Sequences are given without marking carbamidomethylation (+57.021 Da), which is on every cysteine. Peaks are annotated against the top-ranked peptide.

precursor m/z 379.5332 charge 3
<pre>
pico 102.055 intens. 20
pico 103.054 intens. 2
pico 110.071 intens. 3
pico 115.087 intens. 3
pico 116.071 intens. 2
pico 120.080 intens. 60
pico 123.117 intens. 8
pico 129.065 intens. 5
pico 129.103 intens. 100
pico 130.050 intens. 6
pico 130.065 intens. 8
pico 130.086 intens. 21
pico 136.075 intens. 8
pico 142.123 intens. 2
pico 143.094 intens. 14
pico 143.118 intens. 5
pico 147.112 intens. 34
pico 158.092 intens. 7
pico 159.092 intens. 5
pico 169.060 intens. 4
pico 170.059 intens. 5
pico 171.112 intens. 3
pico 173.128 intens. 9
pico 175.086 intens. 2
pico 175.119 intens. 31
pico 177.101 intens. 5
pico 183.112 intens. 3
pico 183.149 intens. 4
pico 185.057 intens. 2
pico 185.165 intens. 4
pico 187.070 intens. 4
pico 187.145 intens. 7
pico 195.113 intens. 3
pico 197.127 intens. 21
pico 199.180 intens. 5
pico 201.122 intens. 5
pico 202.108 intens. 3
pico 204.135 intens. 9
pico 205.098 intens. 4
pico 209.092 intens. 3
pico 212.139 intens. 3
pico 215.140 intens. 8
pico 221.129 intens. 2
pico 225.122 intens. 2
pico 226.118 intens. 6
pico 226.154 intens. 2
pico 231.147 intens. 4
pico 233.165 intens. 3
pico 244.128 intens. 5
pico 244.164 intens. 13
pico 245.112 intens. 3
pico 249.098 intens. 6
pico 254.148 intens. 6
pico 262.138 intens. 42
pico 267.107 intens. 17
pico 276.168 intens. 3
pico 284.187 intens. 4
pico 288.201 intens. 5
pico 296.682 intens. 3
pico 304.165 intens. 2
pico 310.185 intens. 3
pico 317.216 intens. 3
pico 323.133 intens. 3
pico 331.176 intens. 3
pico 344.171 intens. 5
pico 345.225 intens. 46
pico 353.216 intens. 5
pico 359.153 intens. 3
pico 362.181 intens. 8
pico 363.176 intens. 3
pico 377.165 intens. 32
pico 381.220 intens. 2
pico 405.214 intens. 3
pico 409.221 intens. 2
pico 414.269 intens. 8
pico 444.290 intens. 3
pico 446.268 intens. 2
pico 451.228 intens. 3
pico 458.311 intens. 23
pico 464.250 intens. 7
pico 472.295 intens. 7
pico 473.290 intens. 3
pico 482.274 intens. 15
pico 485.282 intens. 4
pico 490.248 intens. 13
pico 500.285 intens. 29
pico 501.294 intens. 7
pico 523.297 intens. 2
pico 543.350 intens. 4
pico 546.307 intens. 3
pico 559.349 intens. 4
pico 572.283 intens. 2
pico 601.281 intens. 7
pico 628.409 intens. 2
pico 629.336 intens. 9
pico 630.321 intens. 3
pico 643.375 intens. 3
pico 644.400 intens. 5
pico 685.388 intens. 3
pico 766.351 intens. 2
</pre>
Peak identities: 147.112: y1 | 262.138: y2 | 377.165: y3 | 490.248: y4 | 766.351: y6 | 129.103: y1-18 | 130.086: y1-17 | 244.128: y2-18 | 245.112: y2-17 | 359.153: y3-18 | 601.281: y5-18 | 225.122: b2-18 | 353.216: b3-18 | 500.285: b4-18 | 102.055: a1 | 215.140: a2 | 405.214: int(KFE) | 120.080: immonium F
Likeliest peptide: EIKFELDDK [99%]
Formula: C51H81N11O18 | Monoisotopic mass: 1135.5761 Da | Error: +1.5 ppm | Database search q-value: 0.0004 | Measured neutral mass: 1135.578 Da | Order taken from the database: E1-K3, F4-E5

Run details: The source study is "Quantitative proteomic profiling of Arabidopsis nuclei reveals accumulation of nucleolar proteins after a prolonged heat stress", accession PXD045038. Source organism: Arabidopsis thaliana. Recorded for this sample: strain: Col-0; material: seedling nuclei; time: 15-day-old seedlings; medium: MS medium with 1% sucrose; extract: nuclear protein extract. Protein cleavage by trypsin. Run on Q Exactive Plus.